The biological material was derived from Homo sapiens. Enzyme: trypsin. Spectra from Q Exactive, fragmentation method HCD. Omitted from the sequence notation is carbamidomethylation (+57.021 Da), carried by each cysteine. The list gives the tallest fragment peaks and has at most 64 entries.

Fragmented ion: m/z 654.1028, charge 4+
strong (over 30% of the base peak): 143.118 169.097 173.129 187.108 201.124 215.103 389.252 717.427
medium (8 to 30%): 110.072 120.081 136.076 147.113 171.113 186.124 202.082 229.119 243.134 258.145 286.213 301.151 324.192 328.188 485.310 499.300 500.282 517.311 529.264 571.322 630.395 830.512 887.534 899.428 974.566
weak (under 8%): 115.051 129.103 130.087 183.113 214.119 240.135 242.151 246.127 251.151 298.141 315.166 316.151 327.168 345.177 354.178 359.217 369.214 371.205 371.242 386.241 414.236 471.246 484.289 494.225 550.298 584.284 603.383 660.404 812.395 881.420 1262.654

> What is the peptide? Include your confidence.
VDLSNVLDLHAFDSLSGISLQK(gg)K [secure]

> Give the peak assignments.
110.072 H immonium, 120.081 F immonium, 129.103 y1-H2O, 130.087 y1-NH3, 143.118 int. GI-CO, 147.113 y1, 171.113 int. GI, 173.129 int. LS-CO, 183.113 int. LS-H2O, 186.124 int. NV-CO, 187.108 a2, 201.124 int. LS, 202.082 int. SN, 214.119 int. NV, 215.103 b2, 229.119 int. DL, 240.135 int. LSG-H2O, 242.151 int. LQ, 251.151 int. LH, 258.145 int. LSG, 298.141 int. DLS-H2O, 301.151 int. SNV, 315.166 int. LSN, 316.151 int. DLS, 328.188 b3, 345.177 int. SLSG, 359.217 y5++, 371.205 int. QK(gg), 371.242 y2-H2O, 389.252 y2, 414.236 int. LSNV, 484.289 int. LQK(gg), 499.300 y3-H2O, 500.282 y3-NH3, 517.311 y3, 529.264 b5, 571.322 int. SLQK(gg), 630.395 y4, 717.427 y5, 830.512 y6, 887.534 y7, 974.566 y8

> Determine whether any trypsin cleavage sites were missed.
There are none.